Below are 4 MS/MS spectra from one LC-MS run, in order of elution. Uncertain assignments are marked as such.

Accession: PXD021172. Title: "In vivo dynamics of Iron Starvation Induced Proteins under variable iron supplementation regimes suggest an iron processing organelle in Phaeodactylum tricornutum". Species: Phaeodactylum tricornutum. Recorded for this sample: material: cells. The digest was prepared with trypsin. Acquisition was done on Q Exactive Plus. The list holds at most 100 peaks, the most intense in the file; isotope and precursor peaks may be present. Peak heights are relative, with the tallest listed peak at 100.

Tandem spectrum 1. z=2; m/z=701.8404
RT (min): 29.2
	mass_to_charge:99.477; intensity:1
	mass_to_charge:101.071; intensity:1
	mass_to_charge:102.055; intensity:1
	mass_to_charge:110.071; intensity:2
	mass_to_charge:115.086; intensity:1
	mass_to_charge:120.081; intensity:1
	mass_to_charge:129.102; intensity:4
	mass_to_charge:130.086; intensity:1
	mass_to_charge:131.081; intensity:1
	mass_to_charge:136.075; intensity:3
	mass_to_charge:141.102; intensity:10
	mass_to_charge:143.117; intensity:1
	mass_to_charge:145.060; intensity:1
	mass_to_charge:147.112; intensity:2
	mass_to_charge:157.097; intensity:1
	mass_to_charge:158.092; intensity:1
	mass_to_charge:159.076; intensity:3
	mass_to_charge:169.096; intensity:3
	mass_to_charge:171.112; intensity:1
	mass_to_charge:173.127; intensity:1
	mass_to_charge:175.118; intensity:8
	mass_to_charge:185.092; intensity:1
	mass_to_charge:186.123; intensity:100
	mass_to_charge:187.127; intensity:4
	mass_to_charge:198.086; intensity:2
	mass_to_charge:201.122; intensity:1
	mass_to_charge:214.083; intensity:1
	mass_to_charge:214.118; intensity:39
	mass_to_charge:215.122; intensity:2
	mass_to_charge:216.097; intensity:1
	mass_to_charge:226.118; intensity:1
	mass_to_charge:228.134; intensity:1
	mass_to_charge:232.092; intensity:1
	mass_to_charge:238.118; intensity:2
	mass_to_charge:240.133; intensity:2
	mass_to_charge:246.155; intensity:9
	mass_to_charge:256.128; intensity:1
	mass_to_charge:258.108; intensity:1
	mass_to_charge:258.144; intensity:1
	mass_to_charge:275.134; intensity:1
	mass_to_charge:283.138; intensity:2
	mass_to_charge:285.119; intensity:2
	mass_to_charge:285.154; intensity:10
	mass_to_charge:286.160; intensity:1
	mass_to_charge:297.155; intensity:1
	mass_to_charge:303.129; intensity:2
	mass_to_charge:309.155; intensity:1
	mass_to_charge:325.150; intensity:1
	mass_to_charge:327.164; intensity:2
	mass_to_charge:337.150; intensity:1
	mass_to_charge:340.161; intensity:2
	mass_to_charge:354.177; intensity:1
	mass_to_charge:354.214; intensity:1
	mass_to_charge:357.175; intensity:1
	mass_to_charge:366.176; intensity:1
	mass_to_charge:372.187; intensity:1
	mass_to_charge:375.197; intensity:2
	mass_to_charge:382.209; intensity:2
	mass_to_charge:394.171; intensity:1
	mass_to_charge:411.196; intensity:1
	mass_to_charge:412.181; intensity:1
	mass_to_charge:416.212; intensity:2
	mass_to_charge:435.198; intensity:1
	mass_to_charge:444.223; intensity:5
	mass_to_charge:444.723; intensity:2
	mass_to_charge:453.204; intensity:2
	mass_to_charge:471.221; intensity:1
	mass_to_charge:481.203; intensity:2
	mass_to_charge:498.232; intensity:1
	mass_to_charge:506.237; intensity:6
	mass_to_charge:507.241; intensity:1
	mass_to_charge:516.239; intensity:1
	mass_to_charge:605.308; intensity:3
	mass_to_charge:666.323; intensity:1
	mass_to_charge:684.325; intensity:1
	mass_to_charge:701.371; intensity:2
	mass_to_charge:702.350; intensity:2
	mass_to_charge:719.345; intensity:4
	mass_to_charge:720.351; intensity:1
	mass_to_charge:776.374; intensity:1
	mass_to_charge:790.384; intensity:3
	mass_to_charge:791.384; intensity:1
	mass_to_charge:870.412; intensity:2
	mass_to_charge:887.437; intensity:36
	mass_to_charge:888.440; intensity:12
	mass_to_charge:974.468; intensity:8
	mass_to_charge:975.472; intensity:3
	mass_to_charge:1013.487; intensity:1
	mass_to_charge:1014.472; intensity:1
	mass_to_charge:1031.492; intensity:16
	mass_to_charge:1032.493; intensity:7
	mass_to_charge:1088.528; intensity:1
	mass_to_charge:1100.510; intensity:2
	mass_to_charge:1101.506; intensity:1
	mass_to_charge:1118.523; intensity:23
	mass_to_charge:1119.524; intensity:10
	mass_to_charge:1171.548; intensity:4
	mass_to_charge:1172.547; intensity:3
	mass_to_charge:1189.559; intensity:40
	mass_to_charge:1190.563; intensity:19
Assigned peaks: 102.055 immonium E, 131.081 internal AS-CO, 141.102 internal PA-CO, 143.117 internal VA-CO, 145.060 internal SG, 157.097 internal SP-CO, 158.092 y1-NH3, 159.076 internal AS, 169.096 internal PA, 171.112 internal VA, 175.118 y1, 185.092 internal SP, 186.123 a2, 187.127 a2 isotope, 198.086 internal ASG-H2O, 214.083 internal SGS-H2O, 214.118 b2, 215.122 b2 isotope, 216.097 internal ASG, 232.092 internal SGS, 238.118 internal SPA-H2O, 240.133 internal VAS-H2O, 246.155 y2, 256.128 internal SPA, 258.144 internal VAS, 283.138 internal PAN, 285.154 b3, 286.160 b3 isotope, 303.129 internal ASGS, 354.177 b4-H2O, 372.187 b4, 375.197 y3, 382.209 internal PANV, 411.196 b5-H2O, 444.223 y8++, 444.723 y8++ isotope, 498.232 b6-H2O, 506.237 y4, 507.241 y4 isotope, 516.239 b6, 605.308 y5, 666.323 b8-H2O, 684.325 b8, 719.345 y6, 720.351 y6 isotope, 790.384 y7, 791.384 y7 isotope, 870.412 y8-NH3, 887.437 y8, 888.440 y8 isotope, 974.468 y9, 975.472 y9 isotope, 1013.487 y10-H2O, 1014.472 y10-NH3, 1031.492 y10, 1032.493 y10 isotope, 1100.510 y11-H2O, 1101.506 y11-H2O isotope, 1118.523 y11, 1119.524 y11 isotope, 1171.548 y12-H2O, 1172.547 y12-H2O isotope, 1189.559 y12, 1190.563 y12 isotope
Likeliest peptide: (cam)-GVASGSPANVMEAR (prob. 0.60); alternatively anything else (prob. 0.40)

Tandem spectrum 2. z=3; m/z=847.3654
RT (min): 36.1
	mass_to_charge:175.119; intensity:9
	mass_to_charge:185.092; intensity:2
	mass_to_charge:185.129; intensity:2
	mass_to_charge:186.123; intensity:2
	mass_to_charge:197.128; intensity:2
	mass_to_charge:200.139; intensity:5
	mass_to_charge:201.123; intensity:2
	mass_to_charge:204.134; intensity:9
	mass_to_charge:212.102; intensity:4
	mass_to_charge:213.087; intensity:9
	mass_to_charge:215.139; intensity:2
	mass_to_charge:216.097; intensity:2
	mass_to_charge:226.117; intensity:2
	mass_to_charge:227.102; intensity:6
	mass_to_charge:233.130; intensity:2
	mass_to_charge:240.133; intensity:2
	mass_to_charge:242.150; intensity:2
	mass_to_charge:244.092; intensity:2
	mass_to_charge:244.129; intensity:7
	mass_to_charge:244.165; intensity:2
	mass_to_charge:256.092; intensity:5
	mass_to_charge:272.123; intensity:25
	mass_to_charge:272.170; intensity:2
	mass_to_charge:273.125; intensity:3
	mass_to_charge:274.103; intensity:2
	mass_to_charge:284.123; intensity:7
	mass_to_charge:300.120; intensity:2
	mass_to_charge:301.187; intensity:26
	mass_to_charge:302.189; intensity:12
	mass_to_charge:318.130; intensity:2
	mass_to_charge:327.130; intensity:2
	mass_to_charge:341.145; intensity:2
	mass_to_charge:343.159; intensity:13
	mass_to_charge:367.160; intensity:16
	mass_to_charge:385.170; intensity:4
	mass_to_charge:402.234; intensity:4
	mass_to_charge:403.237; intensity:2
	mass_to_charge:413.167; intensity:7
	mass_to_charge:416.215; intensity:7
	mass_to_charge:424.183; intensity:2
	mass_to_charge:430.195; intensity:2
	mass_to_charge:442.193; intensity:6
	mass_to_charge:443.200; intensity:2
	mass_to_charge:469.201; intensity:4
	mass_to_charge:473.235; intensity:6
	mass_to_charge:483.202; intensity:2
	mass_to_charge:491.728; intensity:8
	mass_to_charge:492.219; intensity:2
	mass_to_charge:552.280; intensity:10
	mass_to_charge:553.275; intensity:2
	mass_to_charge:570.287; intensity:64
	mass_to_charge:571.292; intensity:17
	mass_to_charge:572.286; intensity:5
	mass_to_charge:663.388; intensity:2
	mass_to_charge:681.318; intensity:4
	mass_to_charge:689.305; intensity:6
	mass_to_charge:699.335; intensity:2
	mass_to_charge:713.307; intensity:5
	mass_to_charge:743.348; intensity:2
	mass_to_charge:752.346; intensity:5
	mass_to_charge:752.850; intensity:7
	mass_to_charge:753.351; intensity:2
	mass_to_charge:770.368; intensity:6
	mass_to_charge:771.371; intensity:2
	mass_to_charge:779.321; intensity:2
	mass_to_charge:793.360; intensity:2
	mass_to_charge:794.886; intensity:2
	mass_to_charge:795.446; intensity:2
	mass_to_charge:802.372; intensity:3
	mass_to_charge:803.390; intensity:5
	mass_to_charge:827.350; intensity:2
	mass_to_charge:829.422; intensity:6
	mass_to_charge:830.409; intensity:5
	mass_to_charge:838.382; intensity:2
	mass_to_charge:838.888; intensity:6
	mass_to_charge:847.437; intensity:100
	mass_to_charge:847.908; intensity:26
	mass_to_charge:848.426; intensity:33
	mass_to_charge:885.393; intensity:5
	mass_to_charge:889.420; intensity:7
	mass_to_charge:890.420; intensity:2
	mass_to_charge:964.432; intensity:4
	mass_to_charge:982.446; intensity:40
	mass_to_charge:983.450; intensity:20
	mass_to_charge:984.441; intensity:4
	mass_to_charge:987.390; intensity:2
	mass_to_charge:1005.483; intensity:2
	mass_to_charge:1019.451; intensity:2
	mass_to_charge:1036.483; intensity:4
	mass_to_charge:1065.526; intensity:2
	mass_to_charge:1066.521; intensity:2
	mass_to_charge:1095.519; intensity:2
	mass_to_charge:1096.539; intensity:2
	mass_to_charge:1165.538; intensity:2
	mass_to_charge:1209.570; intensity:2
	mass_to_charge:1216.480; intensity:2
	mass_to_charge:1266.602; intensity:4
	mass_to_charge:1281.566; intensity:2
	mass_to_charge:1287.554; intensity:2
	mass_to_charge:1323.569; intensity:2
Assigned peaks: 185.092 internal PD-CO, 186.123 y2-H2O, 204.134 y2, 213.087 internal PD, 216.097 internal ASG, 227.102 internal PE, 244.092 internal EN, 244.129 a2, 256.092 internal DAS-H2O, 272.123 b2, 273.125 b2 isotope, 274.103 internal DAS, 284.123 internal GPE, 327.130 internal GPDG, 341.145 internal PEN, 343.159 b3, 367.160 internal PGPD, 413.167 internal PDAE, 416.215 y4, 424.183 internal PGPDG, 430.195 b4, 469.201 b5-H2O, 473.235 y5, 491.728 y10++, 552.280 y6-H2O, 570.287 y6, 571.292 y6 isotope, 681.318 y7-H2O, 699.335 y7, 713.307 b7, 752.346 y8-H2O, 753.351 y8-H2O isotope, 770.368 y8, 771.371 y8 isotope, 827.350 b8, 885.393 y9, 964.432 y10-H2O, 982.446 y10, 983.450 y10 isotope, 987.390 b9, 1095.519 y11, 1209.570 y12, 1266.602 y13
Likeliest peptide: (cam)-VDASGPENC(cam)SAEGNLPDAEPGPDGK (prob. 0.70); alternatively VD(cam)ASGPENC(cam)SAEGNLPDAEPGPDGK (prob. 0.05); alternatively anything else (prob. 0.25)

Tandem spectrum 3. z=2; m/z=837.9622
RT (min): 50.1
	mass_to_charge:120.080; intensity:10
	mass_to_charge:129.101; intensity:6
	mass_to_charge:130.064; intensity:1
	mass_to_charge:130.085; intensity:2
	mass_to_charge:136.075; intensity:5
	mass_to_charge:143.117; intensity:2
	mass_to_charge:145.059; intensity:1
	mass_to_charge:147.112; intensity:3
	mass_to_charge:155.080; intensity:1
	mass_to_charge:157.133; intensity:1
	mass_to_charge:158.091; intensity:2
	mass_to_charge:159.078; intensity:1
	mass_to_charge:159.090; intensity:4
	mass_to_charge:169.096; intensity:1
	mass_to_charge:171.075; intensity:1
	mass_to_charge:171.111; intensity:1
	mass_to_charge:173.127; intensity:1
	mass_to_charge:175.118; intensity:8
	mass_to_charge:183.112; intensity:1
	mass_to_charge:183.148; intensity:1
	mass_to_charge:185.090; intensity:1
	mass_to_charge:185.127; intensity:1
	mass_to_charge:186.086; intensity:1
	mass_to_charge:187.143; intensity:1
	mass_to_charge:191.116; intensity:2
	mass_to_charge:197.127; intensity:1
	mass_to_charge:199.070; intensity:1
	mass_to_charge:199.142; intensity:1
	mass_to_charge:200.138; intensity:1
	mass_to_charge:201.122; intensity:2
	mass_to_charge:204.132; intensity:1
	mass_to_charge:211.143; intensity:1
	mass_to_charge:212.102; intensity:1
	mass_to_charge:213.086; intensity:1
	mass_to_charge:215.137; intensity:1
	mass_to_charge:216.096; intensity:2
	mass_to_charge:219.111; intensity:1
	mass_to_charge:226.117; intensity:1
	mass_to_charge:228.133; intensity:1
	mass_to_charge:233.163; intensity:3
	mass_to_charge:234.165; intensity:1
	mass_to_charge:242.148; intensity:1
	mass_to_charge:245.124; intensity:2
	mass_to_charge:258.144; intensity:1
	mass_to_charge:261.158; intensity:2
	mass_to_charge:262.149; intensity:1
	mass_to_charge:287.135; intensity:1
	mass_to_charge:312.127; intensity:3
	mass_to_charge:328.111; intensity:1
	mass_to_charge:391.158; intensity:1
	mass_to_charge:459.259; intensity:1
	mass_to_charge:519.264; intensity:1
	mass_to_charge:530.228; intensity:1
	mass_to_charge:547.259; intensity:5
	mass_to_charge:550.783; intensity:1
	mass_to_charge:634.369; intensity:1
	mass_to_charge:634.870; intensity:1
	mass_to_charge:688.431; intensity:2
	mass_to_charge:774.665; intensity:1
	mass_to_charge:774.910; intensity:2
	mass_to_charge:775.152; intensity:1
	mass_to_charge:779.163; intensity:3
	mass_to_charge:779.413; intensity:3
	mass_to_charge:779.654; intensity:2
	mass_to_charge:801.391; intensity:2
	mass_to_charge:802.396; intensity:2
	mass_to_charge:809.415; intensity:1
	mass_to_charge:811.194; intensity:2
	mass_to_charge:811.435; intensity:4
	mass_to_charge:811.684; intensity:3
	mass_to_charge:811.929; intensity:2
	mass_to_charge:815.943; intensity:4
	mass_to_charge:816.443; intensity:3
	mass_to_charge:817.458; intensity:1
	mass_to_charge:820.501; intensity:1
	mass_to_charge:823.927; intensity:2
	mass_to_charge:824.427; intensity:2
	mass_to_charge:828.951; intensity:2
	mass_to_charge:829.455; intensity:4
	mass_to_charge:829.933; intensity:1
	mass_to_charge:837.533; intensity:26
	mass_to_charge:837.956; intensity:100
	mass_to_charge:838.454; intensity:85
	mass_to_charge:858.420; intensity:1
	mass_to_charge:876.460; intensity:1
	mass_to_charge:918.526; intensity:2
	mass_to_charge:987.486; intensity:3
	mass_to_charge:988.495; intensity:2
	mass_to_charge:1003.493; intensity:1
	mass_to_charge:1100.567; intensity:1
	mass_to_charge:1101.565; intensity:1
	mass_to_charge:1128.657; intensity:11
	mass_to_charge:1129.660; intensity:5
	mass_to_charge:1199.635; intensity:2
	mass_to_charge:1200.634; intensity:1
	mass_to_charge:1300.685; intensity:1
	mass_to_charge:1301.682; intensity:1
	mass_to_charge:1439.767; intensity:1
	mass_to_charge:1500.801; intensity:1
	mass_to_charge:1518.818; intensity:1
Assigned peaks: 120.080 immonium F, 158.091 y1-NH3, 175.118 y1, 191.116 a2, 219.111 b2, 245.124 y2-NH3, 262.149 y2, 391.158 b3, 459.259 y4-NH3, 519.264 a4, 530.228 b4-NH3, 547.259 b4, 550.783 b9++, 634.369 y11-NH3++, 634.870 y11-NH3++ isotope, 688.431 y6, 828.951 precursor-H2O++, 829.455 precursor-H2O++ isotope, 837.956 precursor++, 838.454 precursor++ isotope, 918.526 y8, 987.486 b8, 988.495 b8 isotope, 1100.567 b9, 1101.565 b9 isotope, 1128.657 y10, 1129.660 y10 isotope, 1199.635 b10, 1200.634 b10 isotope, 1300.685 b11, 1301.682 b11 isotope, 1439.767 y12-NH3, 1500.801 b13
Likeliest peptide: AFD(cam)RPITELVTLSR (prob. 0.55); alternatively (cam)-AFDRPITELVTLSR (prob. 0.20); alternatively anything else (prob. 0.25)

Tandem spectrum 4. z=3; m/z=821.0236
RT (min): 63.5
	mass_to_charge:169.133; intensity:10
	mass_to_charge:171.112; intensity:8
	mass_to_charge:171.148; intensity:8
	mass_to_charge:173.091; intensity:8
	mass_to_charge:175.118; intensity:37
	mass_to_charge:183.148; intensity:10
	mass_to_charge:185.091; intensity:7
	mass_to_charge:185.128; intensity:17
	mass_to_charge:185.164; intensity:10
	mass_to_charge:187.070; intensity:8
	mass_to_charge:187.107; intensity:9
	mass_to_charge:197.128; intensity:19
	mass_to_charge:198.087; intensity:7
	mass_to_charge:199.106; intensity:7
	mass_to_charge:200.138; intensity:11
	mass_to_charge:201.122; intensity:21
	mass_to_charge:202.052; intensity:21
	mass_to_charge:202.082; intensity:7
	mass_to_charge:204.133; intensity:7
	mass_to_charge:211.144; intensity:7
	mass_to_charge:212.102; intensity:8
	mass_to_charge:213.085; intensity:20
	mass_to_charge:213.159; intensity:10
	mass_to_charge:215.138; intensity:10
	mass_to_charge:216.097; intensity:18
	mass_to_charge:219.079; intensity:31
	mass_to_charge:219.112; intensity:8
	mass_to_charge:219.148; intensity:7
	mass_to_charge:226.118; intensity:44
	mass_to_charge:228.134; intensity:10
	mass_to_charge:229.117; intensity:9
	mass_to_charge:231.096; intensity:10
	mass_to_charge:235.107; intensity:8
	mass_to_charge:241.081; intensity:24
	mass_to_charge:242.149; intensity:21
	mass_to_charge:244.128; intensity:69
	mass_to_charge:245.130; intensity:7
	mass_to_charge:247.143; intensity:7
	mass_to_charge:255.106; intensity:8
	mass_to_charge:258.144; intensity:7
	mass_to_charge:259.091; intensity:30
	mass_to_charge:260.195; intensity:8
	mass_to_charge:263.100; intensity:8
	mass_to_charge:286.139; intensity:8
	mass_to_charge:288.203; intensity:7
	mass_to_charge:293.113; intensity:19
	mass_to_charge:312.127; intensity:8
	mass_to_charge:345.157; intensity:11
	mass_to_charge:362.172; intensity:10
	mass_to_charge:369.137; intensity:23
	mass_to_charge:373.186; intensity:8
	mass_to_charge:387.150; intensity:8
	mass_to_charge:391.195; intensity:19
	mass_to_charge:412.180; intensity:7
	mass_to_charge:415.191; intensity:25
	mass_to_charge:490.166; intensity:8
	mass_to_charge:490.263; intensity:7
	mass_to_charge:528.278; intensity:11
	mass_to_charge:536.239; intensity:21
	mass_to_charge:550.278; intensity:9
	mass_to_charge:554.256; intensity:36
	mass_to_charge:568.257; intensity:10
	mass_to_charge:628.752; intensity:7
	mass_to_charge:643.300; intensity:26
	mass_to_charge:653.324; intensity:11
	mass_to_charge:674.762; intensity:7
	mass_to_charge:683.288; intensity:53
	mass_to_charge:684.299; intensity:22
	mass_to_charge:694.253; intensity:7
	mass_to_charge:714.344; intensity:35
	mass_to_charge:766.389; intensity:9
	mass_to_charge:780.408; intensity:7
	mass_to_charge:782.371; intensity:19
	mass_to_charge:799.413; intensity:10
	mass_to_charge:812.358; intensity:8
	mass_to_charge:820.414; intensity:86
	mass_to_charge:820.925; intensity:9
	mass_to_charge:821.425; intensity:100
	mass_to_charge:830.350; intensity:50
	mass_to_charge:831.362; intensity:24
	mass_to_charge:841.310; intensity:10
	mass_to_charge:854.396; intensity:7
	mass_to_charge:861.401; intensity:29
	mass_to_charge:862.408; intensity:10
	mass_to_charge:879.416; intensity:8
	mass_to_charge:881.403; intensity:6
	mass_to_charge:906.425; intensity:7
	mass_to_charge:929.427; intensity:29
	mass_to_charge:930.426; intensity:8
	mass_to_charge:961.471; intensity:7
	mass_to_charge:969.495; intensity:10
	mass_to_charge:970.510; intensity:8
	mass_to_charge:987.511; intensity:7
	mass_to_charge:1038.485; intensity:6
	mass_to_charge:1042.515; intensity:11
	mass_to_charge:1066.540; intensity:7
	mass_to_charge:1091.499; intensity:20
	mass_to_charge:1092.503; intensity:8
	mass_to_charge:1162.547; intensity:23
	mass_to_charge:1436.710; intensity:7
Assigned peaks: 219.079 b2, 259.091 y2-H2O, 490.166 b5-NH3, 568.257 y4, 683.288 y5, 694.253 b7-NH3, 812.358 y6-H2O, 830.350 y6, 841.310 b8-NH3, 929.427 y7, 930.426 y7 isotope, 1042.515 y8
Likeliest peptide: AM(ox)SNSFGFGGTNC(cam)ALVFDKYEE with an M+1 precursor (prob. 0.90)
PTMs: oxidation on M2 and carbamidomethylation on C13